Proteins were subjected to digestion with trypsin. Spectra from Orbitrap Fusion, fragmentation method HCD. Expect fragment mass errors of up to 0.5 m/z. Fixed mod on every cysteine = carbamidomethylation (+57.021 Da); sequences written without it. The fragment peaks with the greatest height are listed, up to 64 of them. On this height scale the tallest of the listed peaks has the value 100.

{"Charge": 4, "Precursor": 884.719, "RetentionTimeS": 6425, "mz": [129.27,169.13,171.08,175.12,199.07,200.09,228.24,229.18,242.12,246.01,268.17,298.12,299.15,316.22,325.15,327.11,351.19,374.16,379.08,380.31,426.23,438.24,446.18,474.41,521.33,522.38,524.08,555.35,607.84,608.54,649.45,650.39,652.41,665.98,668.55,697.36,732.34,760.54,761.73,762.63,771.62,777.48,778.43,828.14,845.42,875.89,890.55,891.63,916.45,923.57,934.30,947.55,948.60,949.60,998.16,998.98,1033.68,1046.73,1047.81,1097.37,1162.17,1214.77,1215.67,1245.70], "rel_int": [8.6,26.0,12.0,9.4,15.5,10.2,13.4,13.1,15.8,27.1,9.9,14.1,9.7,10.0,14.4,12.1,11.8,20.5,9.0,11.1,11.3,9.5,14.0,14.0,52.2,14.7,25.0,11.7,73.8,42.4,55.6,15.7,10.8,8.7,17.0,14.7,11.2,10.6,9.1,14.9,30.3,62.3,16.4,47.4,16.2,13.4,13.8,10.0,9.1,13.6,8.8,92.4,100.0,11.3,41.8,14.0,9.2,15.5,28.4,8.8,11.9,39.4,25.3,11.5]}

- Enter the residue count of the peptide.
  Length: 33 residues.

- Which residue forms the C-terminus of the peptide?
  Arginine, R.

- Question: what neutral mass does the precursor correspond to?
  Mass (neutral) 3534.847 Da, computed as (m/z − 1.00728) × 4.

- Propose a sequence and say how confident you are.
    GGMDIEEIAAKEPEALIQVVVEPAVGLQQFQAR - 99%

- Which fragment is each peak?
  y1 175.12
y3 374.16
y4 521.33
y5 649.45
y6 777.48
y7 890.55
y8 947.55
y9 1046.73
y9^2 524.08
y11 1214.77
y11^2 607.84
y19^2 1033.68
b7 732.34
b8 845.42
b9 916.45
b16^2 828.14
b18^2 948.60
b20^2 1047.81
b21^2 1097.37
b24^2 1245.70
y2-H2O or b3-H2O 228.24
b3 or y2 246.01
b5 or y8^2 474.41
b15^2 or y14^2 771.62
y18^2 or b19^2 998.16
y4+i 522.38
y5+i 650.39
y6+i 778.43
y7+i 891.63
y11+i 1215.67

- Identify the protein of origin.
  Succinate--CoA ligase [ADP-forming] subunit beta (mtkA, A0A1S1P402), residues 129 to 161.

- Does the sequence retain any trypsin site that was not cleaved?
  1; cleavage was missed after K11.

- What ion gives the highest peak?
  m/z 948.60 is due to b18^2, that is, the first 18 residues (GGMDIEEIAAKEPEALIQ), charge 2+.